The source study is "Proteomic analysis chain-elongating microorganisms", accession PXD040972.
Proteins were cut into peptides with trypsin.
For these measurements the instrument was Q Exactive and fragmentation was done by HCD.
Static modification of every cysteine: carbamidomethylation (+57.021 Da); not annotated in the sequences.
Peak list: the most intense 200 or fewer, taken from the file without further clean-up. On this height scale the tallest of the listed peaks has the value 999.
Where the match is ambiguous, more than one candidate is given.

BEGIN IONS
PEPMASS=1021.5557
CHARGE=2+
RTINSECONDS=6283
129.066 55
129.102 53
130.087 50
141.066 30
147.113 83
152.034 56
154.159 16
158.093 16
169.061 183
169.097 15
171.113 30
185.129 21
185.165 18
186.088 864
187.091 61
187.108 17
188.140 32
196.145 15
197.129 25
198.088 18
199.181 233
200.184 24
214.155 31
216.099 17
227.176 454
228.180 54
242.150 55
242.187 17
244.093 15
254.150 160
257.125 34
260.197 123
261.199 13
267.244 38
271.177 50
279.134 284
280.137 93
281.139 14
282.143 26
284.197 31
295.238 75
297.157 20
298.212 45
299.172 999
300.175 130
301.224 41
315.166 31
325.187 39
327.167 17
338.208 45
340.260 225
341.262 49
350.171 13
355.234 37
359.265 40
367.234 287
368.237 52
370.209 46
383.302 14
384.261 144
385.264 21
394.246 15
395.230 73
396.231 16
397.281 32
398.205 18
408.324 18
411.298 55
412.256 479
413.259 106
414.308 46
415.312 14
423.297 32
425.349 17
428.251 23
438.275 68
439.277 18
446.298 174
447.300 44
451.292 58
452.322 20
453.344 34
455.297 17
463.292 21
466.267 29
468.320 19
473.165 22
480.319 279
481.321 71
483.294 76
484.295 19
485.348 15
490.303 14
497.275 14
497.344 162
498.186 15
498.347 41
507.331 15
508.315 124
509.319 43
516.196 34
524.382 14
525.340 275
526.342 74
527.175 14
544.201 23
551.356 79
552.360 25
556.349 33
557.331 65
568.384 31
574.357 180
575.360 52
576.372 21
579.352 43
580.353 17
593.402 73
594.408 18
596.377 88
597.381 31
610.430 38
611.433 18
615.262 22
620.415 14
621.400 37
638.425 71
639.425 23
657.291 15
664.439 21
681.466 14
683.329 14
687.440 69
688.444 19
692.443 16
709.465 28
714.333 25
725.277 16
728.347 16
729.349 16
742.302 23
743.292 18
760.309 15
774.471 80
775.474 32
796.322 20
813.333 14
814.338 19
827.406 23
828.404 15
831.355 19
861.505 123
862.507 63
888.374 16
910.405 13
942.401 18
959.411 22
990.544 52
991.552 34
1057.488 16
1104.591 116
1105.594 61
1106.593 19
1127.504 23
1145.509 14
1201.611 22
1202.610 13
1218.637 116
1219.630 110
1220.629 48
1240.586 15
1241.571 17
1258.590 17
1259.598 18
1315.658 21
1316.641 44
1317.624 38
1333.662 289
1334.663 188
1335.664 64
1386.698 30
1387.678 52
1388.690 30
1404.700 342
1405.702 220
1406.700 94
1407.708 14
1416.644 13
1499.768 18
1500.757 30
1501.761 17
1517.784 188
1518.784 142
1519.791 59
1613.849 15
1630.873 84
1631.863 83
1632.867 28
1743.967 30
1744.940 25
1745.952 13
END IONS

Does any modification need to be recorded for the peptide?
Yes. Modification(s): deamidation on N8.

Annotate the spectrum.
ion	m/z
y1 +K	147.113
y2 +I	260.197
y3 +V	359.265
y4 +S	446.298
y5 +Q	574.357
y6 +I	687.440
y7 +S	774.471
y8 +S	861.505
y9 +E	990.544
y10 +N	1104.591
y11 +N	1218.637
y12 +N[+0.9840]	1333.662
y13 +A	1404.700
y14 +L	1517.784
y15 +L	1630.873
y16 +L	1743.967
b2 +GQ	186.088
b3 +I	299.172
b4 +L	412.256
b5 +L	525.340
b6 +L	638.425
b7 +A	709.465
y1-H2O	129.102
y1-NH3	130.087
y2-H2O	242.187
y5-H2O	556.349
y5-NH3	557.331
y11-NH3	1201.611
y12-H2O	1315.658
y12-NH3	1316.641
y13-H2O	1386.698
y13-NH3	1387.678
y14-H2O	1499.768
y14-NH3	1500.757
y15-NH3	1613.849
b2-NH3	169.061
b3-NH3	282.143
b4-H2O	394.246
b4-NH3	395.230
b5-H2O	507.331
b5-NH3	508.315
b6-H2O	620.415
b6-NH3	621.400
a2	158.093
a3	271.177
a4	384.261
a5	497.344
a6	610.430
a7	681.466
SV-H2O internal	169.097
LA internal	185.129
SV internal	187.108
QS-H2O internal	198.088
IL-CO internal	199.181
QI-CO internal	214.155
QS internal	216.099
IL internal	227.176
QI internal	242.150
NE internal	244.093
QSV-H2O internal	297.157
LLA internal	298.212
QSV internal	315.166
ILL internal	340.260
QIL internal	355.234
LLLA internal	411.298
IQSV internal	428.251
ILLL internal	453.344
QILL internal	468.320
N[+0.9840]NNE internal	473.165
b2 13C	187.091
IL-CO internal 13C	200.184
IL internal 13C	228.180
y2 13C	261.199
b3 13C	300.175
ILL internal 13C	341.262
a4 13C	385.264
b4-NH3 13C	396.231
b4 13C	413.259
y4 13C	447.300
a5 13C	498.347
b5-NH3 13C	509.319
b5 13C	526.342
y5 13C	575.360
a6 13C	611.433
b6 13C	639.425
y6 13C	688.444
y7 13C	775.474
y8 13C	862.507
y9 13C	991.552
y10 13C	1105.594
y10 13C2	1106.593
y11-NH3 13C	1202.610
y11 13C	1219.630
y11 13C2	1220.629
y12 13C	1334.663
y12 13C2	1335.664
y13-NH3 13C	1388.690
y13 13C	1405.702
y13 13C2	1406.700
y13 13C3	1407.708
y14-NH3 13C	1501.761
y14 13C	1518.784
y14 13C2	1519.791
y15 13C	1631.863
y15 13C2	1632.867

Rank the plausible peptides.
GQILLLAN[+0.9840]NNESSIQSVIK
Probability correct: 0.98
Runners-up: -

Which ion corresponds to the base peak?
The peak at m/z 299.172 comes from b3, that is, the first 3 residues (GQI), charge 1+.

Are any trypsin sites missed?
Missed sites: 0.

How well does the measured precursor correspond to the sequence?
The calculated m/z equals 1021.5600; accordingly, the error equals -4.3 ppm.